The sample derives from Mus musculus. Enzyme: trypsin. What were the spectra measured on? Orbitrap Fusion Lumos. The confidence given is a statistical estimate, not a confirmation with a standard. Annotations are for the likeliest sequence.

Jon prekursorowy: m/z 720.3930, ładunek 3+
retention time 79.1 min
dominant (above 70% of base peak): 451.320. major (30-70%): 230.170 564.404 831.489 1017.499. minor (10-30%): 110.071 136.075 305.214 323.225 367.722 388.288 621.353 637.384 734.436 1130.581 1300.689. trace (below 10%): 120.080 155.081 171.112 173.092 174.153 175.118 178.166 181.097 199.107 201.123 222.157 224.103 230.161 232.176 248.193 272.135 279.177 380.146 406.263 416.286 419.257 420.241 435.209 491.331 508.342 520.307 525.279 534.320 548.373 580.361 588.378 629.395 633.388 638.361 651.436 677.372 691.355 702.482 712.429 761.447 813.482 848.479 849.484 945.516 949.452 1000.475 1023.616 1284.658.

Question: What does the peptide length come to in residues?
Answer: Residue count: 17.

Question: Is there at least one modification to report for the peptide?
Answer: Yes, specifically a TMTpro tag on K17.

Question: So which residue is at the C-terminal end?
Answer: Lysine (K)

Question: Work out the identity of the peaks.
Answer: 136.075: imm. Y; 155.081: internal-PG; 171.112: internal-PT-CO; 181.097: internal-PT-H2O; 199.107: internal-PT; 272.135: b2; 305.214: whole tag; 367.722: y4^2; 380.146: internal-TYD; 451.320: y1; 525.279: b5; 580.361: y2; 637.384: y3; 638.361: b6; 734.436: y4; 813.482: y5-H2O; 831.489: y5; 1000.475: b9-NH3; 1017.499: b9; 1130.581: b10

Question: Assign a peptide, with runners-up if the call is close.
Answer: RDPGVITYDLPTPPGEK(+304.21) (very strong)

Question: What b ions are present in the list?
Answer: b2, b5, b6, b9 and b10.

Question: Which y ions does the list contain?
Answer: y1, y2, y3, y4 and y5.

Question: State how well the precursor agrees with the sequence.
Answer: The m/z calculates to 720.3938, so the error is -1.1 ppm.

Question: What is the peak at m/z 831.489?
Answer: Identity of m/z 831.489: y5 - the last 5 residues (PPGEK), charge 1+.